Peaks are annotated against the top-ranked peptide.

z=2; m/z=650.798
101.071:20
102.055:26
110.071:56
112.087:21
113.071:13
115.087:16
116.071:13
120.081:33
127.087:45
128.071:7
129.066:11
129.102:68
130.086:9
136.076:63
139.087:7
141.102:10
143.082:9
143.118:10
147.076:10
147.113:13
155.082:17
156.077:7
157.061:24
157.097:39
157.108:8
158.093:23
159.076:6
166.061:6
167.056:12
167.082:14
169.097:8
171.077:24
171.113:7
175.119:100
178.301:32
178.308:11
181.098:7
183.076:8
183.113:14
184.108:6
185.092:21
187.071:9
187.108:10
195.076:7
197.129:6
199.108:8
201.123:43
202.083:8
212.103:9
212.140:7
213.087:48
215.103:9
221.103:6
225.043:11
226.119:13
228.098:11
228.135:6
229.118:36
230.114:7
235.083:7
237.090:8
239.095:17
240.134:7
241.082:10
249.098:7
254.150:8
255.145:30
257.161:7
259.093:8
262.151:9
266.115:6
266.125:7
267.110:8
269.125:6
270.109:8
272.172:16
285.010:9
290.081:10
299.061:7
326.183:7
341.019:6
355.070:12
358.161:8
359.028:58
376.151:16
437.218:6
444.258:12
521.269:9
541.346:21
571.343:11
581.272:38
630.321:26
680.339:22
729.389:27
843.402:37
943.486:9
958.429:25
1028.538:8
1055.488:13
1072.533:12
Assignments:
- imm R-NH3, 112.087
- imm Y, 136.076
- a2+, 147.076
- b2-H2O+, 157.061
- y1-H2O+, 157.108
- y1-NH3+, 158.093
- y1+, 175.119
- b3-H2O+, 228.098
- y2-NH3+, 257.161
- int(PDY), 376.151
- y3+, 437.218
- y5+, 581.272
- y6+, 680.339
- y7+, 843.402
- y8+, 958.429
- y9+, 1055.488
Best hit: SSAPDYVGSM(diox)VR
Confidence: highly likely
Other candidates: n/a
Theoretical neutral mass: 1299.5765 Da | Matched intensity: 25% | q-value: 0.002 | Protein: Uncharacterized protein (O3P69_019719, A0AAW0T121) | Position in protein: 427-438 | Precursor neutral mass: 1299.581 Da | Stretches of unproven order: S1-A3, G8-S9, M10-V11

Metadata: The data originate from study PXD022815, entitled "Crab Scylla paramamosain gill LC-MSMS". The biological source of the sample is Scylla paramamosain. Digest: trypsin. The mass spectrometer used was Orbitrap Fusion Lumos, with HCD as the fragmentation method.